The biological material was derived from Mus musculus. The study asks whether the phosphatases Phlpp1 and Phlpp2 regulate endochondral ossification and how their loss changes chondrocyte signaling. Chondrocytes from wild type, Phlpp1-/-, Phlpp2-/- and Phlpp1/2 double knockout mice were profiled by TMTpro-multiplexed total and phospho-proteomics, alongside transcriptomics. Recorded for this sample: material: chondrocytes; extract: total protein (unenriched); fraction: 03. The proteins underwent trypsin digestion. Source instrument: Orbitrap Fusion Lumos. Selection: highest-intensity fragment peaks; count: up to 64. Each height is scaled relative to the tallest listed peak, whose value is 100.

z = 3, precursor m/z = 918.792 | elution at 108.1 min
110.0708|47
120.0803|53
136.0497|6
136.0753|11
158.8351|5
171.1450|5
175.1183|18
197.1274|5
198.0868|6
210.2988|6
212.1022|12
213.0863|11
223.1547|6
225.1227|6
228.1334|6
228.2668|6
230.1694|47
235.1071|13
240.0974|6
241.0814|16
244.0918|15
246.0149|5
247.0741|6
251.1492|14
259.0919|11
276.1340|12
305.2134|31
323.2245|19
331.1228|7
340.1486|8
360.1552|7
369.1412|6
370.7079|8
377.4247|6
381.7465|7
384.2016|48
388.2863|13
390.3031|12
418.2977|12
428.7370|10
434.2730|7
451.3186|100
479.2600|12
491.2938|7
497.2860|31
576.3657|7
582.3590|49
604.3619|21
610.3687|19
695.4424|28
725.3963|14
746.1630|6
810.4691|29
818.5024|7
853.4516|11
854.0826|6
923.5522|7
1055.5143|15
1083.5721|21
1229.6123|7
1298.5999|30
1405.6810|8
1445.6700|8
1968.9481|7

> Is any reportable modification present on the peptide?
Yes, this peptide carries a TMTpro tag on K20.

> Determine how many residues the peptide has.
20 amino acid residues.

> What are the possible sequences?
{"FVHLLDQSDQDFQEELDLMK[TMTpro]": "firm, 99%"}

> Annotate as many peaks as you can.
110.0708 is immonium H, 120.0803 is immonium F, 223.1547 is internal HL-CO, 241.0814 is internal EE-H2O, 244.0918 is internal DQ, 251.1492 is internal HL, 259.0919 is internal EE, 276.1340 is internal FQ, 305.2134 is tag ion, 331.1228 is internal DQS, 360.1552 is internal DLM, 384.2016 is b3, 451.3186 is y1, 479.2600 is internal HLLD, 497.2860 is b4, 582.3590 is y2, 610.3687 is b5, 695.4424 is y3, 725.3963 is b6, 810.4691 is y4, 853.4516 is b7, 923.5522 is y5, 1055.5143 is b9, 1298.5999 is b11, 1445.6700 is b12

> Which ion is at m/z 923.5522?
m/z 923.5522, ion y5, the last 5 residues (LDLMK), charge 1+.

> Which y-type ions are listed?
y1, y2, y3, y4 and y5.

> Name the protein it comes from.
Ras GTPase-activating-like protein IQGAP1 (Iqgap1, Q9JKF1), residues 872 to 891.

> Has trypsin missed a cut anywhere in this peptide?
The peptide contains none.